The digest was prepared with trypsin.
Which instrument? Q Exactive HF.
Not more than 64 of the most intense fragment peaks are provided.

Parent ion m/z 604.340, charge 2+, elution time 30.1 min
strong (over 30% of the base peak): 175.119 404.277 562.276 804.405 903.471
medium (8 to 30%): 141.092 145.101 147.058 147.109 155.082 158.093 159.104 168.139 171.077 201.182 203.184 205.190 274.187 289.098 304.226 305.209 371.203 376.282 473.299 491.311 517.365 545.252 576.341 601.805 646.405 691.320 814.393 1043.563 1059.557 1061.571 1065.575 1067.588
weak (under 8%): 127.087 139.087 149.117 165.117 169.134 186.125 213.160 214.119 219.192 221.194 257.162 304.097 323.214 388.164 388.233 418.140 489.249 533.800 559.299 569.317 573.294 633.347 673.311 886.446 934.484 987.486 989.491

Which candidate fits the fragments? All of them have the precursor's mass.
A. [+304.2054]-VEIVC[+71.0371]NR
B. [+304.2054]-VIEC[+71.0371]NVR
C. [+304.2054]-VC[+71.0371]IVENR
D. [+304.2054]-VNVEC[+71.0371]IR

B
Matched b and y fragment ions: 5 for A, 10 for B, 3 for C and 3 for D.

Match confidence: good
Peaks accounted for:
- y1, 175.119
- y2, 274.187
- y3, 388.233
- y4, 562.276
- y5, 691.320
- y6, 804.405
- b1, 404.277
- b2, 517.365
- b3, 646.405
- b5, 934.484
- y1-17, 158.093
- y2-17, 257.162
- y3-17, 371.203
- y4-17, 545.252
- y5-18, 673.311
- a1, 376.282
- int(C[+71.0371]NV), 388.164
- int(EC[+71.0371]N), 418.140